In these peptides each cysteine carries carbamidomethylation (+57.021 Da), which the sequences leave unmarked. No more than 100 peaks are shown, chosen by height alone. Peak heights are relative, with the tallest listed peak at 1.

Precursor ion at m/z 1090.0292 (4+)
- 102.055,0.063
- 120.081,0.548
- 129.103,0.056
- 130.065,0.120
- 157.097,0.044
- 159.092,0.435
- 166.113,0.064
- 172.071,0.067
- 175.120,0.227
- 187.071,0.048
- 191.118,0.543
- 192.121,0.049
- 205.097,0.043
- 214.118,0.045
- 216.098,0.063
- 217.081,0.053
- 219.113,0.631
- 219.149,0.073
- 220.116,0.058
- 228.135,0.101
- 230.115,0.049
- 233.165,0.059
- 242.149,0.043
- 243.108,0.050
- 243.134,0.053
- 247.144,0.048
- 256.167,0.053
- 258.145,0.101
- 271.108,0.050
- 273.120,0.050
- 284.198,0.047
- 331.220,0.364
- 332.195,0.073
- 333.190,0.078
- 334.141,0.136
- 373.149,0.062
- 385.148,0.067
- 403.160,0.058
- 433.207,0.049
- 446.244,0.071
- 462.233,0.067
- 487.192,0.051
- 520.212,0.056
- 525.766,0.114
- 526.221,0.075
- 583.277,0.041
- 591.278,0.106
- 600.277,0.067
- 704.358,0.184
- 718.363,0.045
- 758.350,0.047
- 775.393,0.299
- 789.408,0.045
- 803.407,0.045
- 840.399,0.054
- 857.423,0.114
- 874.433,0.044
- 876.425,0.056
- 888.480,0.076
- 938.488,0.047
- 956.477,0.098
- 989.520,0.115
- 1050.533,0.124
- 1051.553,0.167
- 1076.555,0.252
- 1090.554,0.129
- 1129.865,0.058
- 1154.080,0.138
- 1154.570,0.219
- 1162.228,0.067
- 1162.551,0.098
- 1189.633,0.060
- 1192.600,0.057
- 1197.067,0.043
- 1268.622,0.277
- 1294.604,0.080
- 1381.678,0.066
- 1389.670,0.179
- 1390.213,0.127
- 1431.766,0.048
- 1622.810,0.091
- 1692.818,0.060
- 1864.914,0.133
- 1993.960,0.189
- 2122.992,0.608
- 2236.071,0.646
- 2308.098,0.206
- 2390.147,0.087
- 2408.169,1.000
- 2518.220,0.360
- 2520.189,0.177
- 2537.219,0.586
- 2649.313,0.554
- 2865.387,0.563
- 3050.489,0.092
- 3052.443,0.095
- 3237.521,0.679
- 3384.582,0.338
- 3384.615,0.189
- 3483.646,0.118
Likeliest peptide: AFINGNTGVVFGEWSEIQTAIEENQSKIEDYVVENDRR
Est. probability: 0.99
Elemental formula: C190H290N52O66
Calculated monoisotopic mass: 4356.0935 Da
Precursor mass error: -1.3 ppm
Bonds covered: 24 of 37
Precursor neutral mass: 4356.088 Da
Residues whose order the peaks leave open: A1-F2, G5-T7, G8-V9, G12-W14, N24-Q25, S26-K27, Y31-D36
Annotation: 102.055 imm. E, 120.081 imm. F, 129.103 int GV-CO, 157.097 int GV, 159.092 imm. W, 166.113 y2++, 172.071 int NG, 175.120 y1, 187.071 int GE, 191.118 a2, 192.121 a2 M+1, 205.097 int FG, 216.098 int NT, 217.081 int SE, 219.113 b2, 219.149 int VF-CO, 220.116 b2 M+1, 228.135 int IN, 230.115 int QT, 242.149 int IQ, 243.108 int NQ, 243.134 int EI, 247.144 int VF, 256.167 int GVV, 258.145 int TGV, 273.120 int GNT, 331.220 y2, 332.195 b3, 334.141 int FGE, 373.149 int GEW, 385.148 int EWS-H2O, 403.160 int EWS, 433.207 int VFGE, 446.244 b4, 525.766 y8++, 583.277 y9++, 600.277 b6-NH3, 704.358 y11++, 718.363 b7, 758.350 b8-NH3, 803.407 y20+++, 857.423 b9-NH3, 874.433 b9, 956.477 b10-NH3, 1050.533 y8, 1154.080 y19++, 1268.622 y21++, 1294.604 y10, 1389.670 y23++, 1622.810 y13, 1692.818 y28++, 1864.914 y15, 1993.960 y16, 2122.992 y17, 2236.071 y18, 2390.147 y20-H2O, 2408.169 y20, 2518.220 y21-H2O, 2649.313 y22, 2865.387 y24, 3237.521 y27, 3384.582 y28, 3483.646 y29

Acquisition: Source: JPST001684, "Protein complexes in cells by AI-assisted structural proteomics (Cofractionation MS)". This one is from Bacillus subtilis subsp. subtilis str. 168. Recorded for this sample: strain: 168. Protease used: trypsin. Instrument used: Q Exactive.